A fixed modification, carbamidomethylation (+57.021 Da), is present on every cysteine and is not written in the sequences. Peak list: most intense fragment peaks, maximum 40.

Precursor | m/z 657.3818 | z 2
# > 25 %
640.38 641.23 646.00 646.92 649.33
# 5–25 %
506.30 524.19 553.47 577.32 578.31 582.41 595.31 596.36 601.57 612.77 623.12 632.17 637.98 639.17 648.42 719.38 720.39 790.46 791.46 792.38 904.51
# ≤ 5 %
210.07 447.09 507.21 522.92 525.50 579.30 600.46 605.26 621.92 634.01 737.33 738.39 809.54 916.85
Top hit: LPEALAAAAAFLR - 90%
Mods: none
Monoisotopic mass: 1312.7503 Da
Precursor mass error: -1.0 ppm
Backbone bonds with an ion: 3 of 12
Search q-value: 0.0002
Source protein: Pherophorin domain-containing protein (CHLRE_16g693300v5, A0A2K3CSG0)
Protein positions: 151-163
Species: Chlamydomonas reinhardtii
Identified fragments: 524.19 b5 | 578.31 b6-NH3 | 579.30 b6-NH3+i | 595.31 b6 | 719.38 y7 | 720.39 b8-NH3 | 737.33 b8

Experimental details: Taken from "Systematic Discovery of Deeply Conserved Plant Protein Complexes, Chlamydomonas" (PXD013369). This one is from Chlamydomonas reinhardtii. Sample conditions: run type: fraction series; strain: UTEX 2337 (cell wall-less); material: whole cells; extract: nuclear extract (CelLytic PN kit); method: size exclusion fractionation (BioSep-SEC-s4000), Orbitrap Fusion; fraction: 14. The protein sample was treated with trypsin for digestion. Fragments were measured at unit resolution, so match them within 0.5 m/z.